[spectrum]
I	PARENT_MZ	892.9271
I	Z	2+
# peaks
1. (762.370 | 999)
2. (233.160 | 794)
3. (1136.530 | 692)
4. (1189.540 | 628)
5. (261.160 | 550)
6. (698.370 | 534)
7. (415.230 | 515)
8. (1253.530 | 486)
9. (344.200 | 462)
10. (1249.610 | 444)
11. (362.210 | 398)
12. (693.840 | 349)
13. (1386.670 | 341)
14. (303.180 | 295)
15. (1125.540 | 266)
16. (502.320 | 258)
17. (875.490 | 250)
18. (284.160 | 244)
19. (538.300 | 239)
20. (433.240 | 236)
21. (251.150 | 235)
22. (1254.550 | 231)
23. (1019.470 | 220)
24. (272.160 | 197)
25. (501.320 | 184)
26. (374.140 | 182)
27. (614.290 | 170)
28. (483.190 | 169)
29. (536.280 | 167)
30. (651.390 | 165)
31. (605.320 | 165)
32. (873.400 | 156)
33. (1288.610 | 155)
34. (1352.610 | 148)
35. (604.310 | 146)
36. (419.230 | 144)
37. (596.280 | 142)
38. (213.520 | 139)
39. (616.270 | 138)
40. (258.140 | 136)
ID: FLTAVSM[+15.9949]EQPEM[+15.9949]LEK (high)
Modifications: oxidation on M7 and oxidation on M12 | Monoisotopic mass: 1783.8372 Da | Protein: Glutathione S-transferase kappa 1 (Gstk1, P24473) | Location: 102-116 | Species: Rattus norvegicus | Observed mass: 1783.840 Da | Order not fixed by the main ion series: F1-L2, S6-M7, E8-Q9, P10-E11, M12-K15
Annotation: 258.140 (y2-H2O), 261.160 (b2), 272.160 (internal-TAV), 344.200 (b3-H2O), 362.210 (b3), 374.140 (internal-PEM[+15.9949]), 415.230 (b4-H2O), 433.240 (b4), 536.280 (y4), 698.370 (y6-CH4SO), 762.370 (y6), 873.400 (y7-NH3), 1019.470 (y8), 1189.540 (y10-CH4SO), 1253.530 (y10), 1288.610 (y11-CH4SO), 1352.610 (y11)

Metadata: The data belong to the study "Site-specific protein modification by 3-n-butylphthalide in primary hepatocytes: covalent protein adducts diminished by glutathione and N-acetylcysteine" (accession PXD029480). This sample is of Rattus norvegicus origin. The study compares the hepatotoxicity of 3-n-butylphthalide and its major metabolites in primary human and rat hepatocytes, and maps covalent protein adducts formed by the reactive metabolite 3-OH-NBP. It also tests whether glutathione or N-acetylcysteine reduces these adducts. The single deposited run appears to be a control sample from rat hepatocytes. Proteins were cut into peptides with trypsin. The data come from Q Exactive HF-X.